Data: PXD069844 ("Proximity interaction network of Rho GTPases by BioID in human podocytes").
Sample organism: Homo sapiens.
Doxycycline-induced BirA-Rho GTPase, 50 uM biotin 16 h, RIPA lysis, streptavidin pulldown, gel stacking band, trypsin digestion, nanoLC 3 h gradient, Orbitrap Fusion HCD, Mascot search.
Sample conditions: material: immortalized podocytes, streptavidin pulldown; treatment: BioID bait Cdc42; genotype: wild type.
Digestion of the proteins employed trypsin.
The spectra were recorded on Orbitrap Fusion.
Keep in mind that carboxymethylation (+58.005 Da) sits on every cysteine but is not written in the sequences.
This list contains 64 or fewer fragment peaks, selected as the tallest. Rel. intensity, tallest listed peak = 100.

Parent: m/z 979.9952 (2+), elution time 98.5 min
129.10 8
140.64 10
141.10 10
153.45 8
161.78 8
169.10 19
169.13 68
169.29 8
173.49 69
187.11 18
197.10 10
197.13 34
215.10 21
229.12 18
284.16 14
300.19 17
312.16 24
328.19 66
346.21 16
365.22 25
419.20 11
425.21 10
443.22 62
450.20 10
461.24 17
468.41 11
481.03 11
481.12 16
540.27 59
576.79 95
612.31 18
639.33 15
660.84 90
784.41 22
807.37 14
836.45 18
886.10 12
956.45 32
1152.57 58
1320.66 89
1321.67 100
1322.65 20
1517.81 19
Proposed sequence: [+27.9949]-SVIDPVPAPVGDSHVDGAAK (85%)
Modified residues: formylation on the N-terminus | Monoisotopic mass: 1957.9745 Da | Mass error: +0.7 ppm | Source protein: Serine/threonine-protein kinase PAK 2 (PAK2, Q13177) | Location: 197-216 | Protein's organism: Homo sapiens | Observed mass: 1957.976 Da | Residues the ladder does not order: S1-V2, P9-V10, G11-D12, S13-V15, G17-K20
Assignments: y14+i 1321.67 | y12²⁺ 576.79 | y14²⁺ 660.84 | y14 1320.66 | int(PV-CO) 169.13 | b3 328.19 | b4 443.22 | b5 540.27 | y12 1152.57 | int(PV) 197.13 | y10 956.45 | int(PVPA) 365.22 | int(DPV) 312.16 | y8 784.41 | b2 215.10 | int(PA) 169.10 | int(ID) 229.12 | a2 187.11 | y13²⁺ 612.31 | a3 300.19 | y5 461.24 | y4 346.21 | b6 639.33 | b2-H2O 197.10 | int(PA-CO) 141.10 | b4-H2O 425.21 | y1-H2O 129.10